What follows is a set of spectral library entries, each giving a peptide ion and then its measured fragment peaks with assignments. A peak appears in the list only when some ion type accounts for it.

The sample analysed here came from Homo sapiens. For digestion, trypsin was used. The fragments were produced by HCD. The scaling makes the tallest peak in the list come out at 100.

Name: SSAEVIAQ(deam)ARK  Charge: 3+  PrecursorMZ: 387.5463
* (786.482;22.36) y7
* (687.413;62.84) y6
* (574.330;100.00) y5
* (503.292;31.84) y4
* (493.784;19.80) y9++
* (458.266;9.49) y8++
* (449.261;14.70) y8-H2O++
* (393.745;12.02) y7++
* (375.150;8.64) b4
* (374.251;26.78) y3
* (344.211;11.13) y6++
* (300.155;26.46) int(AEV)
* (288.118;20.52) int(SAE)
* (229.118;11.02) int(EV)
* (228.097;11.46) b3-H2O
* (201.123;16.97) int(EV-CO)
* (201.087;50.98) int(AE)
* (175.071;23.97) b2
* (173.092;19.41) int(AE-CO)
* (159.076;16.86) int(SA)
* (157.061;14.40) b2-H2O
* (147.112;24.44) y1
* (147.076;51.95) a2
* (131.081;12.20) int(SA-CO)
* (130.086;15.48) y1-NH3
* (129.102;38.84) y1-H2O
* (102.055;33.57) imm E
Reliability: very strong, 99%

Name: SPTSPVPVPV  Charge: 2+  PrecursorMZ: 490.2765
* (765.413;8.42) b8
* (747.401;2.92) b8-H2O
* (737.418;3.95) a8
* (666.343;2.37) b7
* (648.333;1.67) b7-H2O
* (638.350;2.24) a7
* (569.292;16.78) b6
* (551.282;5.39) b6-H2O
* (541.296;2.83) a6
* (482.261;5.24) int(PTSPV)
* (470.223;2.85) b5
* (393.249;3.14) y4-H2O
* (373.172;3.39) b4
* (355.162;1.77) b4-H2O
* (294.181;3.26) int(PVP)
* (286.139;2.30) b3
* (284.160;5.49) int(SPV)
* (268.128;3.81) b3-H2O
* (266.149;2.06) int(SPV-H2O)
* (215.139;100.00) y2
* (197.128;7.95) y2-H2O
Reliability: very strong, 99%